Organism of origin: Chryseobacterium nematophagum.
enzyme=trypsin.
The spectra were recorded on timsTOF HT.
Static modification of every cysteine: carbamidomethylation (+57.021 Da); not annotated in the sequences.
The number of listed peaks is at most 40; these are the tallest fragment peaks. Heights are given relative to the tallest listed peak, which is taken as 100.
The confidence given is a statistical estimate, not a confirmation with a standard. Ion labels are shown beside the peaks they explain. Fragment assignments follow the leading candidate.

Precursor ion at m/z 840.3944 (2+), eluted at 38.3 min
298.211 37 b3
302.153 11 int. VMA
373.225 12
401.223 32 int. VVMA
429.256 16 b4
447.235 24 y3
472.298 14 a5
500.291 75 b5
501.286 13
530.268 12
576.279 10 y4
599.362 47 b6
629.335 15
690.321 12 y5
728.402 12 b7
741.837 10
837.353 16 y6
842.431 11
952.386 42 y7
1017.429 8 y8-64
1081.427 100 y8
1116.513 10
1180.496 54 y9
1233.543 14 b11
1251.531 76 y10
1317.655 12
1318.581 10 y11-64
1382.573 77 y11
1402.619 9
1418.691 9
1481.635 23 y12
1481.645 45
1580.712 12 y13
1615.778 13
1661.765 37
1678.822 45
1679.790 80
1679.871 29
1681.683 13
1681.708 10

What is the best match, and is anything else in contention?
VVVMAVEDM(+15.99)NEWNK - 99%

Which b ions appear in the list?
b3, b4, b5, b6, b7 and b11.

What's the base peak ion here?
m/z 1081.427 is labelled y8, which refers to the last 8 residues (EDMNEWNK), charge 1+.

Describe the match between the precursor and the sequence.
Compared with the calculated m/z (840.3920), the error amounts to +2.8 ppm.

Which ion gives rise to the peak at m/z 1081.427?
m/z 1081.427: y8, the last 8 residues (EDMNEWNK), charge 1+.